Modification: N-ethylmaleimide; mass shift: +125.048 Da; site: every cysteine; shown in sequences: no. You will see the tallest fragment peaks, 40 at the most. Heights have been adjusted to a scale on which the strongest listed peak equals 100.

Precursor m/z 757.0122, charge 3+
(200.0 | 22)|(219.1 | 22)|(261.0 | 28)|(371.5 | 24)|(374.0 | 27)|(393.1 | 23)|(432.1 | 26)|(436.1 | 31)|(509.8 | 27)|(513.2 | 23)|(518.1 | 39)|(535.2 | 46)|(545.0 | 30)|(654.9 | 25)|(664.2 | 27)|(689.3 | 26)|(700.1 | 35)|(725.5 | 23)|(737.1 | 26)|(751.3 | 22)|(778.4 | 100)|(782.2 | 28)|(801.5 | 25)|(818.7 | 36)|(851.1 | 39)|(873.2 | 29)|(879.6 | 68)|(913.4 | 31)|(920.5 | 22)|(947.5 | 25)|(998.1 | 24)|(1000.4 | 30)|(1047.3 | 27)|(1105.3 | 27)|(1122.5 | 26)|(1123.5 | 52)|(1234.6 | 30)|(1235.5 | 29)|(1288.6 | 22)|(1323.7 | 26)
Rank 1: [Acetyl]-AM[Oxidation]LSGPGQFAENETNEVNFR, favoured, 80%
Assigned peaks:
- 261.0: b2
- 374.0: b3
- 436.1: y3
- 509.8: b10^2+
- 518.1: b5
- 535.2: y4
- 664.2: y5
- 751.3: p-H2O^3+
- 778.4: y6
- 782.2: b8-H2O
- 947.5: b9
- 1000.4: b10-H2O
- 1105.3: y9-NH3
- 1122.5: y9

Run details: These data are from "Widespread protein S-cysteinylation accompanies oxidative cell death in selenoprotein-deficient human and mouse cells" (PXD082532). Species listed for the study: Homo sapiens and Mus musculus. The study asks whether disrupting selenocysteine metabolism upstream of GPX4 drives oxidative cell death, measuring protein S-cysteinylation. PSTK-knockout human HT-1080 cells and Txnrd1-knockout mouse Pfa1 cells were treated with or without buthionine sulfoximine to deplete glutathione, in the presence of liproxstatin-1, and cysteinylated, NEM-capped and unmodified cysteines were quantified in the same run. Digestion: trypsin. Which instrument and fragmentation? Orbitrap Fusion Lumos and HCD. The fragment scans are low resolution (about ±0.5 m/z).